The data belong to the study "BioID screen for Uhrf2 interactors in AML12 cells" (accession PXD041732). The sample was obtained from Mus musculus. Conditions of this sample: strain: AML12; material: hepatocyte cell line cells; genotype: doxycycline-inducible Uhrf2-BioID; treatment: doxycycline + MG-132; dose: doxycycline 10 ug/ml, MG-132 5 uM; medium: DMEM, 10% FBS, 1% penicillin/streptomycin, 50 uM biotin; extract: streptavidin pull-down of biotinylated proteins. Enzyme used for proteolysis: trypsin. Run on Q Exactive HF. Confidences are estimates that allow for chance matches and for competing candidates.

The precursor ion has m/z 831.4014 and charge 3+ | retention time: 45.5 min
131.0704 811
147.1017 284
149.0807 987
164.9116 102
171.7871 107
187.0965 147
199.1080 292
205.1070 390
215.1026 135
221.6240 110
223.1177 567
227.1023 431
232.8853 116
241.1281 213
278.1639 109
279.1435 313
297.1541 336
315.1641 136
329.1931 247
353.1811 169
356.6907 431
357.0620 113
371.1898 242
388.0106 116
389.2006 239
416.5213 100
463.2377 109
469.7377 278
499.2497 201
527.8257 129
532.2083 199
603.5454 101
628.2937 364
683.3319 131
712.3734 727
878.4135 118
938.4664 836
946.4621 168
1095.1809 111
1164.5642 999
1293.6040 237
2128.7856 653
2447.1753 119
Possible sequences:
1. DVSQGTLPSSGAVEPEPEPQGTPGR (90%)
Formula: C104H166N30O41; Monoisotopic mass: 2491.1827 Da; Precursor mass error: -0.1 ppm; Intensity explained: 37%; Bonds covered: 6 of 24; Source protein: Protein ELYS (Ahctf1, Q8CJF7)
Assignments:
131.0704 811 ?
147.1017 284 ?
149.0807 987 ?
164.9116 102 ?
171.7871 107 ?
187.0965 147 ?
199.1080 292 ?
205.1070 390 ?
215.1026 135 b2
221.6240 110 ?
223.1177 567 ?
227.1023 431 ?
232.8853 116 ?
241.1281 213 ?
278.1639 109 ?
279.1435 313 ?
297.1541 336 internal VSQ-H2O
315.1641 136 internal VSQ
329.1931 247 y3
353.1811 169 ?
356.6907 431 y7++
357.0620 113 ?
371.1898 242 ?
388.0106 116 ?
389.2006 239 ?
416.5213 100 ?
463.2377 109 ?
469.7377 278 y9++
499.2497 201 internal PSSGAV
527.8257 129 ?
532.2083 199 ?
603.5454 101 ?
628.2937 364 ?
683.3319 131 b7-H2O
712.3734 727 y7
878.4135 118 ?
938.4664 836 y9
946.4621 168 ?
1095.1809 111 ?
1164.5642 999 y11
1293.6040 237 y12
2128.7856 653 ?
2447.1753 119 ?